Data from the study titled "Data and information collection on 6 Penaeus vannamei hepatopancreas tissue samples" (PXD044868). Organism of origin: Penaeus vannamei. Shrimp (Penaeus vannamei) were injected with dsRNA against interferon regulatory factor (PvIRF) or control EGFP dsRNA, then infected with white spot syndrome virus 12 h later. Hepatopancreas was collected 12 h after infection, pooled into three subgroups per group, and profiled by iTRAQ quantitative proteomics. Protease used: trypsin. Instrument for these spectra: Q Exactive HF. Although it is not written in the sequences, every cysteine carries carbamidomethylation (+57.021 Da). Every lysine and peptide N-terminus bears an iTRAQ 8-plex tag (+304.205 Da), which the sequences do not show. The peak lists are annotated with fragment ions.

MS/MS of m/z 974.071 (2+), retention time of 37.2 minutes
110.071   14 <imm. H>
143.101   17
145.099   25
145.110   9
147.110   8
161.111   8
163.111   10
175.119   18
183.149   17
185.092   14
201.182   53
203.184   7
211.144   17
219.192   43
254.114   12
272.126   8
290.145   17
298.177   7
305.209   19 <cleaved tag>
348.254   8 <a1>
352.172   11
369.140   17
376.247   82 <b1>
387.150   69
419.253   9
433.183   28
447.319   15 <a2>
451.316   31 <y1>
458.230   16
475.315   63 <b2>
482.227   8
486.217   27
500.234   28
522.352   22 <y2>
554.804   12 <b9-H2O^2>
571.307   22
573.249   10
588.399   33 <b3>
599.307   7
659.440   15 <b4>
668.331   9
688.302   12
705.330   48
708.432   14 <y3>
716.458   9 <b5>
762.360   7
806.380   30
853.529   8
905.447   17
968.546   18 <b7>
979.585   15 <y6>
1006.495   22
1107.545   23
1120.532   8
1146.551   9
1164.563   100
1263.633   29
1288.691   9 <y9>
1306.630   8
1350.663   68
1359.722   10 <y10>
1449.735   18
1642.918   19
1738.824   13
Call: AVIAGHDGTLWAK (prob. 99%)
Modifications: only the fixed ones
Molecular formula: C75[13C]14H143N23[15N]2O23
Cleavages seen: 9 of 12
Order taken from the database: H6-D7, G8-L10